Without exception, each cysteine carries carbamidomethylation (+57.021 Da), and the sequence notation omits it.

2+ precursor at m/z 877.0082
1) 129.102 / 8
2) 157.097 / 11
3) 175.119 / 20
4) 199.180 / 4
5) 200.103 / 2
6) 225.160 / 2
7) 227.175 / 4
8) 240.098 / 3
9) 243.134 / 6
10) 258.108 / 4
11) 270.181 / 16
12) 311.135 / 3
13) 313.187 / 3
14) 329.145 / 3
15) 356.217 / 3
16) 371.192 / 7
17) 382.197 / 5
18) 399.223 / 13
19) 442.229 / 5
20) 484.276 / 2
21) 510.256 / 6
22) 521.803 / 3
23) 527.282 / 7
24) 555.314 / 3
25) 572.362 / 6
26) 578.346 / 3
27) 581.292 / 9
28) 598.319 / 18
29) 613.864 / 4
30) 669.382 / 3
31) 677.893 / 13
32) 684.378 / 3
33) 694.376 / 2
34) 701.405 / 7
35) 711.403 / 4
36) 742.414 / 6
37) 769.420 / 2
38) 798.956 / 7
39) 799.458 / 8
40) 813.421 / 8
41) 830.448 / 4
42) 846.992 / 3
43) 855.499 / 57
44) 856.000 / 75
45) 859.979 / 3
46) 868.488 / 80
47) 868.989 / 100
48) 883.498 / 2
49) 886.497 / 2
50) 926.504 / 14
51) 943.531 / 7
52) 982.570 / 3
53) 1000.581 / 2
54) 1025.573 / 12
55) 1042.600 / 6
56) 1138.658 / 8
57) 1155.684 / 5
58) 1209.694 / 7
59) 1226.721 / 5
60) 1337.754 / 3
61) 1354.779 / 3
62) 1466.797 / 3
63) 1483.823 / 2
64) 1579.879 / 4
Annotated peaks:
y1+ +R	175.119
y4+ +QLR	572.362
y5+ +E	701.405
y6+ +E	830.448
y7+ +I	943.531
y8+ +V	1042.600
y8++	521.803
y9+ +L	1155.684
y9++	578.346
y10+ +A	1226.721
y10++	613.864
y11+ +Q	1354.779
y11++	677.893
y12+ +E	1483.823
y12++	742.414
y13++ +L	798.956
b1+ +(+43.01)-L	157.097
b2+ +L	270.181
b3+ +E	399.223
b4+ +Q	527.282
b5+ +A	598.319
b6+ +L	711.403
y5-NH3+	684.378
y6-NH3+	813.421
y7-NH3+	926.504
y8-NH3+	1025.573
y9-NH3+	1138.658
y10-NH3+	1209.694
y11-NH3+	1337.754
y11-NH3++	669.382
y12-NH3+	1466.797
y13-NH3+	1579.879
b4-NH3+	510.256
b5-NH3+	581.292
b6-NH3+	694.376
a1+	129.102
p-NH3++	868.488
internal-QA	200.103
internal-EQ-H2O	240.098
internal-LE	243.134
internal-EQ	258.108
internal-EQA-H2O	311.135
internal-QAL	313.187
internal-EQA	329.145
internal-LEQ	371.192
internal-LEQA	442.229
y13++ isotope	799.458
p-NH3++ isotope	868.989
ID: (+43.01)-LLEQALVIEEQLRR, very high
Molecular formula: C76H133N23O24; Theoretical neutral mass: 1751.9894 Da; Mass error: +7.1 ppm; Intensity explained: 74%; Precursor neutral mass: 1752.002 Da; Residues whose order the peaks leave open: Q11-R13

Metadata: Sample organism: Homo sapiens. The sample: clinical group: histologically normal; time: fetal; material: testis; extract: basic reversed-phase peptide fractionation; method: basic reversed-phase fractionation, LTQ Orbitrap Elite; fraction: 21. enzyme=trypsin. Fragmentation | HCD.